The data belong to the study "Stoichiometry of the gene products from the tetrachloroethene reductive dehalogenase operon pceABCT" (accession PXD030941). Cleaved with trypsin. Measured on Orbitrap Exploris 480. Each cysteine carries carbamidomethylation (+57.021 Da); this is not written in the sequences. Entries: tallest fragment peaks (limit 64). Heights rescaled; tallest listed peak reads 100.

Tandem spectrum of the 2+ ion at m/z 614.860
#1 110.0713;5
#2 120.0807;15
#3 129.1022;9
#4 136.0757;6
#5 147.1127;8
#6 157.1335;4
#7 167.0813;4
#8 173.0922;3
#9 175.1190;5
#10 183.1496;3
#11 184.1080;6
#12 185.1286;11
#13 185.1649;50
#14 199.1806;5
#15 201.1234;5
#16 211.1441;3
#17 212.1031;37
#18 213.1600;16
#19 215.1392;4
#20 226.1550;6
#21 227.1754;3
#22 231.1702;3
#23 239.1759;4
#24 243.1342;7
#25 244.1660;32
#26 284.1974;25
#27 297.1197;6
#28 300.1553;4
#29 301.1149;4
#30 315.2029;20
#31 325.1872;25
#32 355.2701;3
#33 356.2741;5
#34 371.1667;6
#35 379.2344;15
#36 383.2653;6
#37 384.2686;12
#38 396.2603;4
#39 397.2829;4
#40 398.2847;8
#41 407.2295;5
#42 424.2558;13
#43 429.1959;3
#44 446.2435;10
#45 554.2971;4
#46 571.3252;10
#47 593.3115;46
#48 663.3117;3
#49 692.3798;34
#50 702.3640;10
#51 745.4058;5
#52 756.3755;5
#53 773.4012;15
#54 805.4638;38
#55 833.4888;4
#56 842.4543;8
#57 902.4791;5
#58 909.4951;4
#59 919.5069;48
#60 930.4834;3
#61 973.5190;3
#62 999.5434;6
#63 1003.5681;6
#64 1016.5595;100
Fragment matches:
ion	m/z
y1 +K	147.1127
y2 +P	244.1660
y3 +A	315.2029
y4 +M	446.2435
y5 +F	593.3115
y6 +V	692.3798
y7 +L	805.4638
y8 +N	919.5069
y9 +P	1016.5595
b2 +VI	213.1600
b4 +PN	424.2558
y1-H2O	129.1022
y2-H2O	226.1550
y8-NH3	902.4791
b4-NH3	407.2295
a2	185.1649
a4	396.2603
IP-CO internal	183.1496
PN-CO internal	184.1080
IP internal	211.1441
PN internal	212.1031
IPN internal	325.1872
PNLVF internal	571.3252
PNLVFM internal	702.3640
imm F	120.0807
Assignment: VIPNLVFMAPK (almost certain, 99%)
Modifications: none; Formula: C59H97N13O13S; Explained intensity: 70%; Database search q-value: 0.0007; Observed mass: 1227.705 Da; Order taken from the database: V1-I2